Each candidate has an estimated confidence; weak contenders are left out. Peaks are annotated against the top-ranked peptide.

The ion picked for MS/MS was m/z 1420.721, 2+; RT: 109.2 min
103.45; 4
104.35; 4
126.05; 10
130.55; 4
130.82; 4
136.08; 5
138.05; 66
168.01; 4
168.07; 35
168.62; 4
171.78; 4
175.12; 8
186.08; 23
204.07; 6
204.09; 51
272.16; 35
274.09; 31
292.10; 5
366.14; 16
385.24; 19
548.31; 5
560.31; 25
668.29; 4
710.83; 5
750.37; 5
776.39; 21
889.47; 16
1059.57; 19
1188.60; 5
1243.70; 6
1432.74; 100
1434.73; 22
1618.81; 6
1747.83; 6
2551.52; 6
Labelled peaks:
m/z 175.12: y_1 +R
m/z 560.31: y_5
m/z 776.39: y_7 +SE
m/z 889.47: y_8 +L
m/z 1059.57: y_10 +GL
m/z 1188.60: y_11 +E
m/z 1432.74: y_13 +PF
m/z 272.16: b_3 +SAL
m/z 385.24: b_4 +L
m/z 548.31: b_5 +Y
m/z 750.37: b_7 +DS
m/z 136.08: imm Y
What it could be: {"SALLYDSLQTESVPFEGLLSEGNTIR at M+1": 0.90}
Mods: none; Elemental formula: C125H199N31O44; Intensity explained: 45%; Source protein: Seizure 6-like protein (SEZ6L, Q9BYH1); Species: Homo sapiens

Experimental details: Organism: Homo sapiens. The sample: material: cerebrospinal fluid; method: label-free nanoLC-MS/MS, Q Exactive DDA Top12. Spectra were acquired by HCD fragmentation.